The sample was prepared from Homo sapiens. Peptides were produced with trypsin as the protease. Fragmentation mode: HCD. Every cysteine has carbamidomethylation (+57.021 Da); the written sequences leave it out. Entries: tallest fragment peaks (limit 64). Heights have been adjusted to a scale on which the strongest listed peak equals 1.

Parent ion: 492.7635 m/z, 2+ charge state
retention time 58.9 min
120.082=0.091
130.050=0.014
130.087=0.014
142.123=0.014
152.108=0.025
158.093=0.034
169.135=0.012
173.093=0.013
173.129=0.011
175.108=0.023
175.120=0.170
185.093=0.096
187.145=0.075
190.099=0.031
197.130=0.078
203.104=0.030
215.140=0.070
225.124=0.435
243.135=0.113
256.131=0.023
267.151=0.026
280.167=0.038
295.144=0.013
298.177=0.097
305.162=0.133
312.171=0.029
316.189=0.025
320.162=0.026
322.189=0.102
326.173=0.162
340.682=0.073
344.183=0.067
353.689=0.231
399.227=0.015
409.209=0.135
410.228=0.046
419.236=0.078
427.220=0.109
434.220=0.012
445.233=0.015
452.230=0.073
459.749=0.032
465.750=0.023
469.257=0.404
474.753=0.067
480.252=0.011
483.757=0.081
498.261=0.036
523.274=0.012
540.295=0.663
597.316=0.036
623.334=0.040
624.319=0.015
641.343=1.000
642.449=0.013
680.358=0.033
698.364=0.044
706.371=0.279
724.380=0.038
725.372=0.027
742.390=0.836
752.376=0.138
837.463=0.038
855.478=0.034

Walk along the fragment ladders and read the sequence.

Given a precursor m/z of 492.7635 and a charge of 2+, the neutral mass equals 983.512 Da.

y ladder, starting at 19.018 for water plus a proton, read from the C-terminus:
y1 175.120: +156.102 = R
y2 322.189: +147.069 = F
y3 469.257: +147.068 = F
y4 540.295: +71.038 = A
y5 641.343: +101.048 = T
y6 742.390: +101.047 = T
y7 855.478: +113.088 = L/I
From the end of the y ladder to the whole peptide (MH+): 129.04 = a mass that would fit E

For the b series, read from the N-terminus and start from a proton (1.007):
b1 130.050: +129.043 = a mass that would fit E
b2 243.135: +113.085 = L/I
b3 344.183: +101.048 = T
b4 445.233: +101.050 = T

Sequence with mass gaps: [129.043]LTTAFFR. I and L are not distinguished.

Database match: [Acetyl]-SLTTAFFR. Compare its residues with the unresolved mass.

[Acetyl]-S weighs 129.043, for the gap of 129.043.
Peptide mass: 983.508 Da (calculated).

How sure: confident, 99%
Labelled peaks: 175.120 y1, 322.189 y2, 469.257 y3, 540.295 y4, 641.343 y5, 742.390 y6, 855.478 y7, 130.050 b1, 243.135 b2, 344.183 b3, 445.233 b4, 158.093 y1-NH3, 305.162 y2-NH3, 452.230 y3-NH3, 623.334 y5-H2O, 624.319 y5-NH3, 312.171 y5-H2O²⁺, 724.380 y6-H2O, 837.463 y7-H2O, 419.236 y7-H2O²⁺, 225.124 b2-H2O, 326.173 b3-H2O, 427.220 b4-H2O, 498.261 b5-H2O, 215.140 a2, 316.189 a3, 483.757 p-H2O²⁺, 173.093 internal-TA, 175.108 internal-TT-CO, 185.093 internal-TT-H2O, 203.104 internal-TT, 267.151 internal-FF-CO, 295.144 internal-FF, 320.162 internal-TAF, 120.082 immonium F